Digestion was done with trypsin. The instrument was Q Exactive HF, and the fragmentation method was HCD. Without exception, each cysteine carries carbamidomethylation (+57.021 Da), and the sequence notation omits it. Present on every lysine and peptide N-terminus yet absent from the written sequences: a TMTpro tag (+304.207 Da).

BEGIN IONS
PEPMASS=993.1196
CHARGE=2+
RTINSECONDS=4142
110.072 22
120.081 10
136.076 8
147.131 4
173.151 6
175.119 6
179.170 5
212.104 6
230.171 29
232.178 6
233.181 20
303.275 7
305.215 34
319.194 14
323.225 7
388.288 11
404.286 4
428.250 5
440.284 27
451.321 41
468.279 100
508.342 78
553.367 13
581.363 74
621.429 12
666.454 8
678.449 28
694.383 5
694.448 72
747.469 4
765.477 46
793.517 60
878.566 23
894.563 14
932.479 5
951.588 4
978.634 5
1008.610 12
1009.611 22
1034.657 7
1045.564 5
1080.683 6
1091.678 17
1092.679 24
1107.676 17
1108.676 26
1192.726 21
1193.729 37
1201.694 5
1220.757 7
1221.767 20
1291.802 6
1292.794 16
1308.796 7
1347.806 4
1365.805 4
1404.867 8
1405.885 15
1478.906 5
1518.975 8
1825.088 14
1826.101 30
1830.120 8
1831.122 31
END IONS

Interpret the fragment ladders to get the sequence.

The precursor's neutral mass is 1984.225 Da, given m/z 993.1196 and charge 2+.

y series from the C-terminal end, starting value H2O + H+ (19.018):
y1 451.321: +432.303 = K(+304.21)
y2 508.342: +57.021 = G
y3 621.429: +113.087 = L/I
y4 678.449: +57.020 = G
y5 765.477: +87.028 = S
y6 878.566: +113.089 = L/I
y? 1034.657: +156.091 = a gap, perhaps R, or G + V
y? 1091.678: +57.021 = G
y? 1192.726: +101.048 = T
y? 1291.802: +99.076 = V
y? 1404.867: +113.065 = L/I
Between the last y ion and the whole peptide (MH+): 580.36 = a gap, perhaps L/I + Y, after taking off the terminal +304.21

b series, N-terminal residue first, counted from a proton (1.007):
b1 468.279: +467.272 = Y with the terminal +304.21
b2 581.363: +113.084 = L/I
b3 694.448: +113.085 = L/I
b4 793.517: +99.069 = V
b5 894.563: +101.046 = T
b6 951.588: +57.025 = G
b7 1008.610: +57.022 = G
b8 1107.676: +99.066 = V
b9 1220.757: +113.081 = L/I

The peptide YILVTGGVISGIGK is the match, with a theoretical mass of 1984.222 Da. Telling L from I takes more than these masses.

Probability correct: 99%
Fragment assignments: 136.076 [Y immonium], 305.215 [whole tag], 440.284 [a1], 451.321 [y1], 468.279 [b1], 508.342 [y2], 553.367 [a2], 581.363 [b2], 621.429 [y3], 666.454 [a3], 678.449 [y4], 694.448 [b3], 747.469 [y5-H2O], 765.477 [y5], 793.517 [b4], 878.566 [y6], 894.563 [b5], 951.588 [b6], 1008.610 [b7], 1034.657 [y8], 1091.678 [y9], 1107.676 [b8], 1192.726 [y10], 1220.757 [b9], 1291.802 [y11], 1404.867 [y12]